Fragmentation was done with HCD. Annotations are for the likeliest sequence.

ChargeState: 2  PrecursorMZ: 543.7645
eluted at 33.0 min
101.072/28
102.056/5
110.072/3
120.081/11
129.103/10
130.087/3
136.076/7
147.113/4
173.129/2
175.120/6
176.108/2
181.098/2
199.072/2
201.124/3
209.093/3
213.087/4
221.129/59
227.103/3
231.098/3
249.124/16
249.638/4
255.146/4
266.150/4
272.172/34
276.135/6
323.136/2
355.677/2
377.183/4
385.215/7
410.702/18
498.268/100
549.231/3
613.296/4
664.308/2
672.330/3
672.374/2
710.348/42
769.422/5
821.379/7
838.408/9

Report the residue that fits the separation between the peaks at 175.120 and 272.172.
The step is 97.052; proline (P) has residue mass 97.053 and matches it.

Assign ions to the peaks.
y_4 at 498.27, a_2 at 221.13, y_6 at 710.35, y_2 at 272.17, Imm-Q at 101.07, y_7-H2O²⁺ at 410.70, b_2 at 249.12, Imm-F at 120.08, y_7 at 838.41, y_7-NH3 at 821.38, y_1 at 175.12, FQ internal at 276.14, Imm-E at 102.06, b_3 at 377.18, y_5 at 613.30, y_4²⁺ at 249.64, y_2-NH3 at 255.15, PD internal at 213.09, PE-H2O internal at 209.09, PE internal at 227.10, y_6²⁺ at 355.68

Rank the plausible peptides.
TFQPDPEPR - 0.99

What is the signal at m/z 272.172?
The identity of the m/z 272.172 peak is y_2: the last 2 residues (PR), charge 1+.

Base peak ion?
The peak at m/z 498.268 is the ion y_4, which here means the last 4 residues (PEPR), charge 1+.

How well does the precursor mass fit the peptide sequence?
Calculated m/z 543.7644 implies an error of +0.3 ppm.

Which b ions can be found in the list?
b2 and b3.